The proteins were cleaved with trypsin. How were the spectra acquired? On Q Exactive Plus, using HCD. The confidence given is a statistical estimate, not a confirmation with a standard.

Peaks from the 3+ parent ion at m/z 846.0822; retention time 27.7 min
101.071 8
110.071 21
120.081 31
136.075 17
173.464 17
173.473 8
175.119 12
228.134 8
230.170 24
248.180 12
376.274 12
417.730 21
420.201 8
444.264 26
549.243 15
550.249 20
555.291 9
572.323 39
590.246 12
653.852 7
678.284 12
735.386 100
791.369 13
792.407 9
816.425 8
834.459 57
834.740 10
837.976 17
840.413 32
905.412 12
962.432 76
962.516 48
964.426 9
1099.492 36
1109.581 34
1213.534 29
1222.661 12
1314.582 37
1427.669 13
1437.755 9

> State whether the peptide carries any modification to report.
Yes, namely a TMT 6/10/11-plex tag on the N-terminus.

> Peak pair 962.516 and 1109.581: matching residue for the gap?
Gap 147.065: phenylalanine (F), residue mass 147.068.

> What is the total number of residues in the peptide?
Residue count: 20.

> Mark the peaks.
y_1 +R 175.119 | y_3 +NM 420.201 | y_4 +E 549.243 | y_5 +E 678.284 | y_6 +L 791.369 | y_7 +N 905.412 | y_8 +G 962.432 | y_9 +H 1099.492 | y_9(2+) 550.249 | y_10 +N 1213.534 | y_11 +T 1314.582 | y_12 +L 1427.669 | b_2 +[+229.1629]-VD 444.264 | b_4 +GA 572.323 | b_5 +Y 735.386 | b_6 +V 834.459 | b_7 +Q 962.516 | b_8 +F 1109.581 | b_9 +L 1222.661 | b_11 +TN 1437.755 | b_13(2+) +HG 816.425 | p-NH3(3+) 840.413 | internal-VQ 228.134 | imm(Q) 101.071 | imm(H) 110.071 | imm(F) 120.081 | imm(Y) 136.075 | cleaved tag 230.170

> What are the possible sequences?
[+229.1629]-VDGAYVQFLTNHGNLEENMR
Reliability: secure

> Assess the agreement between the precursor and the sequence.
The error is -5.2 ppm, given a calculated m/z of 846.0866.

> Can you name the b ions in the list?
b2, b4, b5, b6, b7, b8, b9, b11 and b13.